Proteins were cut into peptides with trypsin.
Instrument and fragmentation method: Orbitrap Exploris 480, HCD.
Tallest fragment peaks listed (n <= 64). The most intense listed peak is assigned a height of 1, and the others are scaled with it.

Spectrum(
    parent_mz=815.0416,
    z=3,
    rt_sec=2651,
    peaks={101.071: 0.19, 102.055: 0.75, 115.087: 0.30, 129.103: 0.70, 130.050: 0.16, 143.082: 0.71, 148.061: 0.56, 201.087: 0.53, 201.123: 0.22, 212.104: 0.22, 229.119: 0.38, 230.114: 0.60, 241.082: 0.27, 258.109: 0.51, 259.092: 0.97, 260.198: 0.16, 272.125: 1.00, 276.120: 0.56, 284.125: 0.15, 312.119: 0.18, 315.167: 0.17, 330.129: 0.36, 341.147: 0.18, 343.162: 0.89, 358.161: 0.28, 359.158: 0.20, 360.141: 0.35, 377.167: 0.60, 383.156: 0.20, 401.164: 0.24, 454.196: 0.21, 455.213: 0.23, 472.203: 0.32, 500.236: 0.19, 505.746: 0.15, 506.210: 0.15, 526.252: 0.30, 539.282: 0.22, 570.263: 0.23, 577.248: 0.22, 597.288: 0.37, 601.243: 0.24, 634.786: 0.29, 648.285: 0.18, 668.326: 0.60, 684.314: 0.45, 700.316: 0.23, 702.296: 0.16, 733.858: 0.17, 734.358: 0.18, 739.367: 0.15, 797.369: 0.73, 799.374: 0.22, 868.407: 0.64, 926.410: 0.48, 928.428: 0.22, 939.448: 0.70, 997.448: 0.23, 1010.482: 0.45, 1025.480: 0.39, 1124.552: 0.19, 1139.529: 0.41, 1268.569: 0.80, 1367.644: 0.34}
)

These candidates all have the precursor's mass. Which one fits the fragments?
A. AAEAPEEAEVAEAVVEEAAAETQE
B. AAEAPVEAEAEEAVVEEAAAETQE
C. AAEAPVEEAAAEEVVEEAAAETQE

(C)
Matched fragment ions of the b and y series: 12 for A, 16 for B and 18 for C.

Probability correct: 99%
What each peak is: 101.071 is immonium Q, 102.055 is immonium E, 115.087 is a2, 130.050 is y1-H2O, 143.082 is b2, 148.061 is y1, 201.087 is AE internal, 201.123 is VE-CO internal, 212.104 is TQ-H2O internal, 229.119 is VE internal, 230.114 is TQ internal, 258.109 is y2-H2O, 259.092 is y2-NH3, 272.125 is b3, 276.120 is y2, 312.119 is EEA-H2O internal, 315.167 is a4, 330.129 is EEA internal, 343.162 is b4, 358.161 is VEE internal, 359.158 is y3-H2O, 360.141 is y3-NH3, 377.167 is y3, 455.213 is PVEE internal, 506.210 is y4, 526.252 is PVEEA internal, 539.282 is b6, 577.248 is y5, 597.288 is PVEEAA internal, 648.285 is y6, 668.326 is b7, 702.296 is y7-NH3, 797.369 is b8, 868.407 is b9, 939.448 is b10, 1010.482 is b11, 1139.529 is b12, 1268.569 is b13, 1367.644 is b14